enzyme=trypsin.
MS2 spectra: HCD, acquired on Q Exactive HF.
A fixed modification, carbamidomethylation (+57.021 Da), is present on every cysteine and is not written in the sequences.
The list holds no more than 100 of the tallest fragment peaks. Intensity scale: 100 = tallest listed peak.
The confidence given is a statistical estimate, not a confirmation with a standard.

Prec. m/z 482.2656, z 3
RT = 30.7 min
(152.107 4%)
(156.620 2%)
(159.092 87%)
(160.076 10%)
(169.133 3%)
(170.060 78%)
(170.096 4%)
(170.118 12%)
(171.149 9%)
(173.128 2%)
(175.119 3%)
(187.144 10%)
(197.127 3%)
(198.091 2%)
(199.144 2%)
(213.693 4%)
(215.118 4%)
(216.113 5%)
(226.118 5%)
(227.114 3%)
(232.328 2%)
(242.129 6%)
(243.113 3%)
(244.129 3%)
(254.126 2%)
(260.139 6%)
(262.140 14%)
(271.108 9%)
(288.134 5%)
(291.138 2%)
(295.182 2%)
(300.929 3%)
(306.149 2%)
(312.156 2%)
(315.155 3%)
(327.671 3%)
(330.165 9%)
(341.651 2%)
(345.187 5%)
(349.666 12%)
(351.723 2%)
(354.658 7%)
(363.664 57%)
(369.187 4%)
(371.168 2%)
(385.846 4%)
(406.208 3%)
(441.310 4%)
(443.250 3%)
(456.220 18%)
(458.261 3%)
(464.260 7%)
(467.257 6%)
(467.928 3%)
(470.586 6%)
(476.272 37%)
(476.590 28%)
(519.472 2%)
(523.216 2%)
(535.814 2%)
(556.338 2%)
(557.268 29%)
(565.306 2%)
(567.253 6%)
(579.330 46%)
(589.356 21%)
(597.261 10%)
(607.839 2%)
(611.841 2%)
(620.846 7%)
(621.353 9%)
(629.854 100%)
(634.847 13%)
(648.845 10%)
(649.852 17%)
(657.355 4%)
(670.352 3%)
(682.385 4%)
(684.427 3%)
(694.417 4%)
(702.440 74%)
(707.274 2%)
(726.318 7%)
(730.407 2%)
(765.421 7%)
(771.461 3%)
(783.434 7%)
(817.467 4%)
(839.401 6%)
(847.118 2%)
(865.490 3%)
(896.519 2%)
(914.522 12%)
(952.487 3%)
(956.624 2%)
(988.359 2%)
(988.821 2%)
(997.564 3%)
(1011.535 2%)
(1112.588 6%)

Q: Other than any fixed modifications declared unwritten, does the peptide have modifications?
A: Yes. To report: hydroxyisobutyrylation on K9.

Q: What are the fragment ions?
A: y2 (262.140) | y3 (476.272) | y4 (589.356) | y4++ (295.182) | y5 (702.440) | y5++ (351.723) | y6 (817.467) | y7 (914.522) | y8++ (535.814) | y9++ (579.330) | y10++ (629.854) | b2 (288.134) | y2-H2O (244.129) | y3-H2O (458.261) | y5-H2O (684.427) | y10-H2O++ (620.846) | b5-NH3++ (306.149) | b6-NH3 (726.318) | b6-NH3++ (363.664) | b7-NH3 (839.401) | b8-NH3 (952.487) | a2 (260.139) | precursor-NH3+++ (476.590) | int K(+86.04)D (330.165) | int TSR (345.187) | int RPD (369.187) | int LIK(+86.04) (441.310) | int IK(+86.04)D (443.250) | int SRPD (456.220) | int DLIK(+86.04) (556.338) | Imm-W (159.092) | y10-H2O++ isotope (621.353)

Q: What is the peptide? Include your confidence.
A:
#1 WTSRPDLIK(+86.04)DK [90%]

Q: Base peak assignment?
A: m/z 629.854: y10++, the last 10 residues (TSRPDLIKDK), charge 2+.